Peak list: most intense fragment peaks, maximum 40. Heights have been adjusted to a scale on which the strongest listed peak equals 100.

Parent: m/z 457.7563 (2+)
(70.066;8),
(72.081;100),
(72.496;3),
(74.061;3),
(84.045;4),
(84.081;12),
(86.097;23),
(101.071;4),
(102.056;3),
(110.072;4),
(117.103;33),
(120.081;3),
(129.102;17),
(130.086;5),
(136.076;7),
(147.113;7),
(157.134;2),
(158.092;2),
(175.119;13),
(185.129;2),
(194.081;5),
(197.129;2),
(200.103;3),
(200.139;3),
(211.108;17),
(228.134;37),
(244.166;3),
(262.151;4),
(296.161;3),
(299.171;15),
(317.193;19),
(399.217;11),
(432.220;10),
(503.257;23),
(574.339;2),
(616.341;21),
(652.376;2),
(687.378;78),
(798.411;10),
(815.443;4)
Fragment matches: 175.119 is y1 +R; 317.193 is y3 +AA; 432.220 is y4 +D; 503.257 is y5 +A; 616.341 is y6 +I; 687.378 is y7 +A; 815.443 is y8 +Q; 228.134 is b2 +VQ; 299.171 is b3 +A; 158.092 is y1-NH3; 798.411 is y8-NH3; 399.217 is y8-H2O 2+; 211.108 is b2-NH3; 200.139 is a2; 157.134 is internal AI-CO; 185.129 is internal AI; 200.103 is internal QA; 72.081 is Imm-V; 84.045 is Imm-Q-NH3; 86.097 is Imm-L/I; 101.071 is Imm-Q
Peptide candidates:
- VQAIADAAR - 99%
Formula: C38H67N13O13
Monoisotopic mass: 913.4981 Da
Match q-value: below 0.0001
Precursor neutral mass: 913.498 Da
Order taken from the database: none

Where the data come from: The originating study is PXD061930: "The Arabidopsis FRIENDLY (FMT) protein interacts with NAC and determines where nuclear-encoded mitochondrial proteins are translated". Taxonomy: Arabidopsis thaliana. Experimental condition: material: seedlings; time: 8 days growth, 6 h biotin labelling; medium: liquid medium; extract: streptavidin-purified biotinylated proteins, on-bead trypsin digest. The protease here was trypsin. The measurements were made on Q Exactive Plus.